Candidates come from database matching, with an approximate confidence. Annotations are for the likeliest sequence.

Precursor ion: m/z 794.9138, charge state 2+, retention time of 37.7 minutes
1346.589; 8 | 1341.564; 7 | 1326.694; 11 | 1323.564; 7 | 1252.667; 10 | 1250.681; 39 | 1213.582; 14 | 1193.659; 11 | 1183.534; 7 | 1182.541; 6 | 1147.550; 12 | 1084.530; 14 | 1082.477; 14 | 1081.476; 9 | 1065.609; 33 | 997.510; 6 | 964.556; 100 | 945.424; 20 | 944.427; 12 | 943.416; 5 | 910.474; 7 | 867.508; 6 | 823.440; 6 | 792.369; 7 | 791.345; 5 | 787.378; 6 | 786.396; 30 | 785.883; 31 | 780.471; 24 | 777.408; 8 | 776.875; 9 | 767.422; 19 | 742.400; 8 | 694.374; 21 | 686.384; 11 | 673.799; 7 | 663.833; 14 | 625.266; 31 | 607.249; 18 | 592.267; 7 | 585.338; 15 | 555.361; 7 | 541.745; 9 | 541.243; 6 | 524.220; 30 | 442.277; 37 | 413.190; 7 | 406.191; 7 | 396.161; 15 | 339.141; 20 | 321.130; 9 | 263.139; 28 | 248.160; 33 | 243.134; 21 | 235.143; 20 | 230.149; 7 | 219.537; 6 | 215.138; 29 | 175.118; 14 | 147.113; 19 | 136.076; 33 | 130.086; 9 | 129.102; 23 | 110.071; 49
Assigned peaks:
y1: 175.12
y4: 442.28
y5: 555.36
y8: 780.47
y9: 867.51
y10: 964.56
y11: 1065.61
y12: 1193.66
y13: 1250.68
y14(2+): 694.37
b3: 339.14
b4: 396.16
b5: 524.22
b6: 625.27
b12: 1147.55
b3-H2O: 321.13
b8-H2O: 791.35
parent-NH3(2+): 786.40
Imm-H: 110.07
Rank 1: (+57.02)-GSHGQTPSPGALPLGR
Certainty: fair, 65%
Neutral mass: 1587.813 Da

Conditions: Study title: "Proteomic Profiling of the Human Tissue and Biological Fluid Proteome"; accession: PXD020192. Organism of origin: Homo sapiens. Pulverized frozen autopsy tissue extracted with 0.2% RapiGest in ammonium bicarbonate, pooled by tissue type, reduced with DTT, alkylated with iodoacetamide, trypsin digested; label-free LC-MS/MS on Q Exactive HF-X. enzyme=trypsin. The experiment used HCD for fragmentation.